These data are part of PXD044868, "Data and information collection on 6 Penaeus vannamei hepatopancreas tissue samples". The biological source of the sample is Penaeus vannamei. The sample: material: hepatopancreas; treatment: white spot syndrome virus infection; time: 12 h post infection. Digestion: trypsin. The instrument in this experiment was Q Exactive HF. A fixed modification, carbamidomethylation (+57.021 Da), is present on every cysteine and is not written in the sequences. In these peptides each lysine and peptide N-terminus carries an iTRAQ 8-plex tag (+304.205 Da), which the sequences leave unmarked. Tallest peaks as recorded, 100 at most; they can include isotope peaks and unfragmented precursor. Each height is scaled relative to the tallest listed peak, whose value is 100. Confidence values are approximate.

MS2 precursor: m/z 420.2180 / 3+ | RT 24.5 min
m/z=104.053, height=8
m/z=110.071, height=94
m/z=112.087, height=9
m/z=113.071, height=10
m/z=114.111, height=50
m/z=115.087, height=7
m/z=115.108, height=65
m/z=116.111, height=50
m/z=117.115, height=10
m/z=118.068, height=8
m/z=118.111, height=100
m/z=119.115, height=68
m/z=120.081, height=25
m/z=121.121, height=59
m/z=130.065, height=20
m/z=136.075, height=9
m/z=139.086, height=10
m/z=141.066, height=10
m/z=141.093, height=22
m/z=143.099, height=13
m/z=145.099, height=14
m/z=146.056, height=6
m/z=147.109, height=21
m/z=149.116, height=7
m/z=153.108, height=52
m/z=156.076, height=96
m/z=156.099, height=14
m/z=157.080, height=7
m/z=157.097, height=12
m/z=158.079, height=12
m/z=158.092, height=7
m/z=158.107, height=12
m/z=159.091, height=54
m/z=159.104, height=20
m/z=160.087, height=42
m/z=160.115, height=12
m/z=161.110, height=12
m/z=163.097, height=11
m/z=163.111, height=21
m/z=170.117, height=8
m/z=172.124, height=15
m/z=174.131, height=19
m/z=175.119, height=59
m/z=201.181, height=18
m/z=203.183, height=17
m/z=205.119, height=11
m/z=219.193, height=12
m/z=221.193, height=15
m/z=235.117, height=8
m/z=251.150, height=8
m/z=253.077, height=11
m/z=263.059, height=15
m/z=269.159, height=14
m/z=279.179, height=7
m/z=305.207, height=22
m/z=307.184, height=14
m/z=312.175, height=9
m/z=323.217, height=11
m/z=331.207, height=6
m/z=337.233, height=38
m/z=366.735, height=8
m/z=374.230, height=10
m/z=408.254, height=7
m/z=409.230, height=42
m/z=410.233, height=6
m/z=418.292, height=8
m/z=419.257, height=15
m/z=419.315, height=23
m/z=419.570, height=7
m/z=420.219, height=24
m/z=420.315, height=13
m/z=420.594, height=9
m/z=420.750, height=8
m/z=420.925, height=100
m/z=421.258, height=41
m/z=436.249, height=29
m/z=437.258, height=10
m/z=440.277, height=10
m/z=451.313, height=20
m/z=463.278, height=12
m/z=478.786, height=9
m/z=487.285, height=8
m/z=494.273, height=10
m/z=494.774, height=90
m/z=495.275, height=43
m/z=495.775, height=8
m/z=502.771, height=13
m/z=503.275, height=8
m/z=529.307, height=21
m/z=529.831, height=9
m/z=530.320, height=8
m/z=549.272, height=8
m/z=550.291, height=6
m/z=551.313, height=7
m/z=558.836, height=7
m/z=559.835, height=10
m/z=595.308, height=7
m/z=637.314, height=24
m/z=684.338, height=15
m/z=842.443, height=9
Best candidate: MWGGNPHR 90%
Calculated monoisotopic mass: 1257.6344 Da | Share of listed intensity explained: 37% | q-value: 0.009 | Protein: Protein mesh (C7M84_003489, A0A423TMW9) | Location: 532-539 | Taxon: Penaeus vannamei | Precursor neutral mass: 1257.632 Da | Residues whose order the peaks leave open: G3-N5
Matched peaks:
118.111	tag reporter
110.071	imm H
119.115	tag reporter
115.108	tag reporter
121.121	tag reporter
175.119	y1
159.091	imm W
114.111	tag reporter
116.111	tag reporter
409.230	y3
436.249	b1
637.314	y6
420.219	p+++
205.119	y3++
117.115	tag reporter
312.175	y2
112.087	imm R-NH3
104.053	imm M
408.254	a1
158.092	y1-NH3
410.233	y3 isotope